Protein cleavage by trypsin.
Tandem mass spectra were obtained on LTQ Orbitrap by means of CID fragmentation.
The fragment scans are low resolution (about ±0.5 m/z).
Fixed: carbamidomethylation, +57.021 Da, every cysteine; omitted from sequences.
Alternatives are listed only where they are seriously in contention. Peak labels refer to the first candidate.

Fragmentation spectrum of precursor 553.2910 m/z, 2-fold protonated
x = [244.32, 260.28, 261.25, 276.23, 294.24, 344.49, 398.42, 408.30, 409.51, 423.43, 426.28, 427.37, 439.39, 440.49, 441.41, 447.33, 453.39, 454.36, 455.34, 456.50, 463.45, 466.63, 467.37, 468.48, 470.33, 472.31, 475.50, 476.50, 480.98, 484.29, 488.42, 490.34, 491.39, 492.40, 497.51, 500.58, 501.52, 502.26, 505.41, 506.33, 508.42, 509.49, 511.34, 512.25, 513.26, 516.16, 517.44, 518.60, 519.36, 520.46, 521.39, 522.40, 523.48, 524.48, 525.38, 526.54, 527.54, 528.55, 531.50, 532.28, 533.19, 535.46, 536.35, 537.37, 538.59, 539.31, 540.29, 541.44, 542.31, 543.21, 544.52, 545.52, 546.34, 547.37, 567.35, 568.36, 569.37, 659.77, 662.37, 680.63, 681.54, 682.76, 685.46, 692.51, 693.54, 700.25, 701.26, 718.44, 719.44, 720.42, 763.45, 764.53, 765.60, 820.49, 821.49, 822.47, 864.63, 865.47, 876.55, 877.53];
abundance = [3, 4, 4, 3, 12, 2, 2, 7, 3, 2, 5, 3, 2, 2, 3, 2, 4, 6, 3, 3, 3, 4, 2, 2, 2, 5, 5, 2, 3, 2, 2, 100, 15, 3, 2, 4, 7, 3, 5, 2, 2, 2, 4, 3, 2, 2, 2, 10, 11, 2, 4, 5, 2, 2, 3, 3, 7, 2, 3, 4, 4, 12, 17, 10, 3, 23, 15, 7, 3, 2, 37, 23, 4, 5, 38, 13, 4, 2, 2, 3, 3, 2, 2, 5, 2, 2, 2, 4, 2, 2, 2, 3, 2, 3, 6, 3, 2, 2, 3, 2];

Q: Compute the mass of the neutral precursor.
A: In daltons, 1104.567, from (m/z − 1.00728) × 2.

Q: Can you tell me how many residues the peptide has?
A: Residue count: 10.

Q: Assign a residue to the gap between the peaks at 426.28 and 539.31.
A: The gap amounts to 113.03; the matching residue is leucine or isoleucine (L/I) at residue mass 113.08.

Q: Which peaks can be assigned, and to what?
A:
m/z 567.35: y5
m/z 426.28: b4
m/z 539.31: b5
m/z 662.37: y6-H2O
m/z 544.52: precursor-H2O^2
m/z 568.36: y5 isotope

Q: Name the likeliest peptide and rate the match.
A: SSNHLPPTPR 98%

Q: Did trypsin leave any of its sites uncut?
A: No missed cleavages.